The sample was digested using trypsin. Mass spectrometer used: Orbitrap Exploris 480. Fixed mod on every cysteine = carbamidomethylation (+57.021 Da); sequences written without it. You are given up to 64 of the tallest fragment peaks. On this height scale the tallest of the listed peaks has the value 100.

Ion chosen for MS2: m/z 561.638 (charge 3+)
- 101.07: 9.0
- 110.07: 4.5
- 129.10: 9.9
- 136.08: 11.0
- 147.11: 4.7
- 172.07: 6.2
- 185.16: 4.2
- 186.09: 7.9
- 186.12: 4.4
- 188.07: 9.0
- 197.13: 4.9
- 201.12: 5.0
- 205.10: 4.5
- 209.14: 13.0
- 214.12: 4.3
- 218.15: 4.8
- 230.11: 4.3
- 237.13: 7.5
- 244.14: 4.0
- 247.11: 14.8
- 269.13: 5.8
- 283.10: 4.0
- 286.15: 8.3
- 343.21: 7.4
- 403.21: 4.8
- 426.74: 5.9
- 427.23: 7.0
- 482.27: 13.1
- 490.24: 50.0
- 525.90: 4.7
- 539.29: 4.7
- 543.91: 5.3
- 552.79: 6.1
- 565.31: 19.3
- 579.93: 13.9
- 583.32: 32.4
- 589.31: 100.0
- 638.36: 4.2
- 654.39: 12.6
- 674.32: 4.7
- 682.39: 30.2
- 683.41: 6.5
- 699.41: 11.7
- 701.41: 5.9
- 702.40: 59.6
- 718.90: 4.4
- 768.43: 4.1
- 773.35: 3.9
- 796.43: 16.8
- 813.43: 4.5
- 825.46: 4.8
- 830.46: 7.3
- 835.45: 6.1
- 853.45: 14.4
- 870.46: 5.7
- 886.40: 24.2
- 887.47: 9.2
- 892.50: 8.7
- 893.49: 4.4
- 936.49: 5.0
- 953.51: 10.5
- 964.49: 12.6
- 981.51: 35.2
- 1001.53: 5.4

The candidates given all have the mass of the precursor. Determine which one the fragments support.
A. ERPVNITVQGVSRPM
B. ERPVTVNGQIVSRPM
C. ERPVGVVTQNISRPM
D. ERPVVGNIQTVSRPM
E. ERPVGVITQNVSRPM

Answer: B (ERPVTVNGQIVSRPM).

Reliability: 99%
Marked peaks: 589.31 y5, 702.40 y6, 490.24 y4, 981.51 b9, 583.32 b5, 682.39 b6, 565.31 b5-H2O, 796.43 b7, 247.11 y2, 853.45 b8, 482.27 b4, 964.49 b9-NH3, 654.39 a6, 953.51 a9, 887.47 y8, 101.07 immonium Q, 286.15 b2, 186.09 GQ internal, 343.21 VSR internal, 830.46 y7, 427.23 b8^2, 172.07 NG internal, 835.45 b8-H2O, 269.13 b2-NH3, 870.46 y8-NH3, 1001.53 y9, 201.12 VT internal, 197.13 PV internal, 825.46 a8, 403.21 y3, 539.29 b10-NH3^2, 813.43 y7-NH3, 718.90 b13^2, 186.12 VN-CO internal, 214.12 VN internal, 768.43 y14-H2O^2, 244.14 SR internal